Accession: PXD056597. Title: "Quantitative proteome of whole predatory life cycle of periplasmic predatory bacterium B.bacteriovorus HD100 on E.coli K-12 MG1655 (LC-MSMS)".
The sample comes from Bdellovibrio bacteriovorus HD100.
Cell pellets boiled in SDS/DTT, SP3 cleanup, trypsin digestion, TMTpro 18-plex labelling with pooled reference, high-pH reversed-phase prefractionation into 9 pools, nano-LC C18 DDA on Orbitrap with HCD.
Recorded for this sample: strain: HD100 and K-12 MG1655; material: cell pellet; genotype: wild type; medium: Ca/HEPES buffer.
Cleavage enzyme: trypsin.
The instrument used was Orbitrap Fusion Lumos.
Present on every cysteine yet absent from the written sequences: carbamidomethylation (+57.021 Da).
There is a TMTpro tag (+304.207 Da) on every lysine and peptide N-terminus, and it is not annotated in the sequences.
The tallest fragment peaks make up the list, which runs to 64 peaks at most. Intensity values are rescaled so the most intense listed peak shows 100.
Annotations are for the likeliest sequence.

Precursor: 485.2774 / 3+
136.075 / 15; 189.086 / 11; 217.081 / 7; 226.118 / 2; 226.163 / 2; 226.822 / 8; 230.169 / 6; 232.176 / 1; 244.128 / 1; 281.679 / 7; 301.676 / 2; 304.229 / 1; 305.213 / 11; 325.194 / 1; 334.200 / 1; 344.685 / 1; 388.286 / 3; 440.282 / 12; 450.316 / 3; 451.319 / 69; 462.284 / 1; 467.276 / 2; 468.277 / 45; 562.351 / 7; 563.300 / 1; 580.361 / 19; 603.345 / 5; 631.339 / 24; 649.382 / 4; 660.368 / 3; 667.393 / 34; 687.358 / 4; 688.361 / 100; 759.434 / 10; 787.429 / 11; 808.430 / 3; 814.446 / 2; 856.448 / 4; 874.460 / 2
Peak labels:
| m/z | ion |
|---|---|
| 451.319 | y1 +K |
| 226.163 | y1^2+ |
| 580.361 | y2 +E |
| 667.393 | y3 +S |
| 334.200 | y3^2+ |
| 468.277 | b1 +Y |
| 631.339 | b2 +Y |
| 688.361 | b3 +G |
| 787.429 | b4 +V |
| 874.460 | b5 +S |
| 562.351 | y2-H2O |
| 281.679 | y2-H2O^2+ |
| 649.382 | y3-H2O |
| 325.194 | y3-H2O^2+ |
| 856.448 | b5-H2O |
| 440.282 | a1 |
| 603.345 | a2 |
| 660.368 | a3 |
| 759.434 | a4 |
| 189.086 | internal-SE-CO |
| 217.081 | internal-SE |
| 226.118 | internal-GVS-H2O |
| 244.128 | internal-GVS |
| 136.075 | Imm-Y |
| 305.213 | whole tag |
Candidate: YYGVSEK (99%)
PTMs: only the fixed ones
Molecular formula: C55[13C]14H106N10[15N]4O19
Monoisotopic mass: 1452.8110 Da
Precursor mass error: -0.4 ppm
Bonds covered: 6 of 6
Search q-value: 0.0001
Protein match: Small ribosomal subunit protein uS4A (rpsD1, Q6MJ35)